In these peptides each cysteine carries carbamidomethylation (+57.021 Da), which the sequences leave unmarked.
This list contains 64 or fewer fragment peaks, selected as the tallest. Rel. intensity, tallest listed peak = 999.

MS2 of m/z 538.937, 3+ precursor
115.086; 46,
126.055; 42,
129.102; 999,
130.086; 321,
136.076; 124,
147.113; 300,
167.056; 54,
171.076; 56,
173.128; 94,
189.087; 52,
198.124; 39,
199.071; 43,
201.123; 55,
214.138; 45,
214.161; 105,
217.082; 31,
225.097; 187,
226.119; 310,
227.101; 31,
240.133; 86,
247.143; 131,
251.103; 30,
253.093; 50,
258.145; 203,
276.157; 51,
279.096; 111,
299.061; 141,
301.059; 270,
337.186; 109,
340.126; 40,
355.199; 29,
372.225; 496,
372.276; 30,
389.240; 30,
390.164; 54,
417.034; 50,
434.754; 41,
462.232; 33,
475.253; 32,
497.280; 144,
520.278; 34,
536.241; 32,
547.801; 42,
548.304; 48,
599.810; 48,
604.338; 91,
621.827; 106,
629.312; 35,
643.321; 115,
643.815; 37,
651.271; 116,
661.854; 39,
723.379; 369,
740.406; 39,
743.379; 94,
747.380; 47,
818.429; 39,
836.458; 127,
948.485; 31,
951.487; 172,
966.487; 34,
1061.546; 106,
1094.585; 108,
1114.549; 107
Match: ESISHDKATQELEK - very strong, 99%
Calculated monoisotopic mass: 1613.7897 Da
Explained intensity: 38%
From protein: Thymosin beta (DPMN_113171, A0A9D4KH13)
Residues: 68-81
Species: Dreissena polymorpha
Observed mass: 1613.789 Da
Peak labels: y1-H2O at 129.102 | y1-NH3 at 130.086 | y1 at 147.113 | a2 at 189.087 | b2-H2O at 199.071 | b2 at 217.082 | y2-H2O at 258.145 | y2 at 276.157 | internal SHD at 340.126 | y3 at 389.240 | b5-H2O at 536.241 | y10++ at 599.810 | y5-NH3 at 629.312 | y11++ at 643.321 | b6-H2O at 651.271 | y13++ at 743.379 | y6 at 747.380 | y7 at 818.429 | y9 at 1061.546

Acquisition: Source species: Dreissena polymorpha. Enzyme used for proteolysis: trypsin. Acquired on Q Exactive HF.